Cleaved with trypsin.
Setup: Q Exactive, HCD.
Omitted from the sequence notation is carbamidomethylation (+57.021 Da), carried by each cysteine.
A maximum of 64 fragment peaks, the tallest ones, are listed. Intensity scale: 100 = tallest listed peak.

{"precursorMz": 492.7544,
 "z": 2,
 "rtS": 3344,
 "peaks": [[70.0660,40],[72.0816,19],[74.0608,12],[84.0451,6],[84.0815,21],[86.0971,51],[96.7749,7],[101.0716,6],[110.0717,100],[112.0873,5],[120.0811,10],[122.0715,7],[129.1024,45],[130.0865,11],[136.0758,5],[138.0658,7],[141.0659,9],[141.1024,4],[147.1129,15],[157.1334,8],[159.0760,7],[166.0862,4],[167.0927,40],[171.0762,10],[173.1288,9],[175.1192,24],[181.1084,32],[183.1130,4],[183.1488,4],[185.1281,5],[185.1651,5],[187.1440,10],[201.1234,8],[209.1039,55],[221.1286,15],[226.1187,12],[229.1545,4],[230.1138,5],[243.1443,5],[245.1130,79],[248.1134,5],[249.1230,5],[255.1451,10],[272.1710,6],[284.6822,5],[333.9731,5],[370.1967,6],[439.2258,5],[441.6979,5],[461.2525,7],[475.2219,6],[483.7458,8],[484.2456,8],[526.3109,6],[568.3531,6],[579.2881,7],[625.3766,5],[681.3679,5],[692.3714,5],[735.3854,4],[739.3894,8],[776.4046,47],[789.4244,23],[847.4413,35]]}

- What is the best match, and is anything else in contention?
  HAGGINYPR
Confidence: 95%

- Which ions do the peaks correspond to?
  y1: 175.1192
y2: 272.1710
y7: 776.4046
y8: 847.4413
b2: 209.1039
y2-NH3: 255.1451
b3-H2O: 248.1134
a2: 181.1084
parent-H2O++: 483.7458
parent-NH3++: 484.2456
Imm-P: 70.0660
Imm-L/I: 86.0971
Imm-H: 110.0717
Imm-R-NH3: 112.0873
Imm-Y: 136.0758

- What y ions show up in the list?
  y1, y2, y7 and y8.

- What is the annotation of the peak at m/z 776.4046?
  Peak m/z 776.4046 -> y7: the last 7 residues (GGINYPR), charge 1+.

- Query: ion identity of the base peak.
  At m/z 110.0717: Imm-H, corresponding to the immonium ion of histidine.

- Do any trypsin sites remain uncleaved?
  It has none.